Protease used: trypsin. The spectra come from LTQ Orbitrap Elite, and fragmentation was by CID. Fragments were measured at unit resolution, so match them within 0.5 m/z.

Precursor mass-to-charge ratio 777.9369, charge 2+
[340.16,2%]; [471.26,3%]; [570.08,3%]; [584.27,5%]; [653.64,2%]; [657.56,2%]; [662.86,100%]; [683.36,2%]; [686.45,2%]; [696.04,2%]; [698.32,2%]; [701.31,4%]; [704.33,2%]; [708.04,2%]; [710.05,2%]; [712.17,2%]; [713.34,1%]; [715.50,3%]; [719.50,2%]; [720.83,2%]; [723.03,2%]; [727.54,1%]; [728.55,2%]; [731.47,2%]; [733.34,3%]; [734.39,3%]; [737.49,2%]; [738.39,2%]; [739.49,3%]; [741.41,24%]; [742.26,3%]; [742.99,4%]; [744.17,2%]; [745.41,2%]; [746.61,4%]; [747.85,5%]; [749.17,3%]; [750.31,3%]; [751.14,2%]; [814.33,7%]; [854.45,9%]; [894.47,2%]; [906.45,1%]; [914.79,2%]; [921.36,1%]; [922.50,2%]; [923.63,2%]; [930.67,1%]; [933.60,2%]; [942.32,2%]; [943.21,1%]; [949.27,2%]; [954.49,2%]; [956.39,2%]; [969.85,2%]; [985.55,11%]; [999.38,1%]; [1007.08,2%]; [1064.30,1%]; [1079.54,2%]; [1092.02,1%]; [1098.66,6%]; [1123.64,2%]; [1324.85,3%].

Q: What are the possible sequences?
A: MVPEIMIPLVGEVK - 0.99

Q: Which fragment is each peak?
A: 662.86 [y12²⁺], 701.31 [b6], 741.41 [y7], 742.26 [y7 iso1], 814.33 [b7], 854.45 [y8], 985.55 [y9], 1098.66 [y10], 1324.85 [y12]

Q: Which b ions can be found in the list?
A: b6 and b7.

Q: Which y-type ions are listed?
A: y7, y8, y9, y10 and y12.